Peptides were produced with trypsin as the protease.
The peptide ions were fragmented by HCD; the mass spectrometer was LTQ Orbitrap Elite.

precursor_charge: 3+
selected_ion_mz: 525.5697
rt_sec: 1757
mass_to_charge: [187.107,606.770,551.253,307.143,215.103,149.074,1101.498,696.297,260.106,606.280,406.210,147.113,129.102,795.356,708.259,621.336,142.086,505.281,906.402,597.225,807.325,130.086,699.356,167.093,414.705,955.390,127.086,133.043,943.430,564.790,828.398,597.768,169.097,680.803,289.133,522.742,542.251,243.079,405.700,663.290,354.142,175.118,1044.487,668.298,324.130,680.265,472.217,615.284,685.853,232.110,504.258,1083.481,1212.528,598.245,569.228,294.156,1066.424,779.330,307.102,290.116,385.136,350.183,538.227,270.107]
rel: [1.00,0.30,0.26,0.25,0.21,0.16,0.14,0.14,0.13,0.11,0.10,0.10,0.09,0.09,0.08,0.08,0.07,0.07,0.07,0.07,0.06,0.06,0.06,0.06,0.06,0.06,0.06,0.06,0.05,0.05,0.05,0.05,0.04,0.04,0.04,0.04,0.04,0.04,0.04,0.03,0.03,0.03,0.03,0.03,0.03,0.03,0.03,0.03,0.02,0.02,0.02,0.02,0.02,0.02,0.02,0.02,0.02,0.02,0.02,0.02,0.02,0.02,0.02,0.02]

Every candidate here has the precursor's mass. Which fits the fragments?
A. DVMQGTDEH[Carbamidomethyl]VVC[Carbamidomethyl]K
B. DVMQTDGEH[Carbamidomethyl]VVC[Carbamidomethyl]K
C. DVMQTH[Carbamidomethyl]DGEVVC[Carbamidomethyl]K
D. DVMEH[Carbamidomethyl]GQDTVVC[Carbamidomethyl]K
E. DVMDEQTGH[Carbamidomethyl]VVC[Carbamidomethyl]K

DVMQGTDEH[Carbamidomethyl]VVC[Carbamidomethyl]K, choice A.

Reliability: 0.90
Fragment ions:
m/z 187.107: a2
m/z 606.770: y10-NH3(2+)
m/z 551.253: y9(2+)
m/z 307.143: y2
m/z 215.103: b2
m/z 1101.498: y9
m/z 260.106: MQ internal
m/z 606.280: y10-H2O(2+)
m/z 406.210: y3
m/z 147.113: y1
m/z 129.102: y1-H2O
m/z 505.281: y4
m/z 130.086: y1-NH3
m/z 699.356: y5
m/z 414.705: y6(2+)
m/z 133.043: immonium C(cam)
m/z 943.430: y7
m/z 828.398: y6
m/z 680.803: y11(2+)
m/z 289.133: y2-H2O
m/z 522.742: y8(2+)
m/z 542.251: y9-H2O(2+)
m/z 405.700: y6-H2O(2+)
m/z 324.130: EH[Carbamidomethyl] internal
m/z 472.217: y7(2+)
m/z 615.284: y10(2+)
m/z 232.110: MQ-CO internal
m/z 1083.481: y9-H2O
m/z 1212.528: y10-NH3
m/z 294.156: H[Carbamidomethyl]V internal
m/z 290.116: y2-NH3
m/z 350.183: y5(2+)
m/z 538.227: DEH[Carbamidomethyl]V internal